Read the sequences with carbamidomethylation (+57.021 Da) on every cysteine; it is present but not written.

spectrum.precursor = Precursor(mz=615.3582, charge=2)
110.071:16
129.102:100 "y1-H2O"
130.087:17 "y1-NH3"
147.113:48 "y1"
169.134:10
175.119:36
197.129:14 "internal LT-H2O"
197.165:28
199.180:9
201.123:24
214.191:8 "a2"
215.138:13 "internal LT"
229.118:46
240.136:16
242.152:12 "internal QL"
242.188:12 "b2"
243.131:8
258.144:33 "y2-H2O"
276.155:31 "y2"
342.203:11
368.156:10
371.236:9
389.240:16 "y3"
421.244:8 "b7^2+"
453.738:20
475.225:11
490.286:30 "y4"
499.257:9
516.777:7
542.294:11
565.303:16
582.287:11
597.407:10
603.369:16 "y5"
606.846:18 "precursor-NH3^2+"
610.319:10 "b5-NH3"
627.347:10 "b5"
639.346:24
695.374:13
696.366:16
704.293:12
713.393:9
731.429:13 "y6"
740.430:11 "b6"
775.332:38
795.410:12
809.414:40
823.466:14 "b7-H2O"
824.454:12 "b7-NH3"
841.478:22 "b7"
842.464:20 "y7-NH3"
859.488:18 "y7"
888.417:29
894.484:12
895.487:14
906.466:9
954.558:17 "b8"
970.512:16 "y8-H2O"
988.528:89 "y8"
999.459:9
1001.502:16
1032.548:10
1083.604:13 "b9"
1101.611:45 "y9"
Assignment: KIEQQLTLEK
Conf.: 99%
Runners-up: none found
Elemental formula: C54H96N14O18
Monoisotopic mass: 1228.7027 Da
Precursor mass error: -0.7 ppm
Share of listed intensity explained: 54%
Bond coverage: 9 of 9
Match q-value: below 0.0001
Species: Bos taurus
Observed mass: 1228.702 Da

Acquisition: Species of origin: Bos taurus. Experimental condition: strain: Holstein; material: rumen epithelium. The proteins underwent trypsin digestion. Mass spectrometer Q Exactive HF, fragmentation HCD.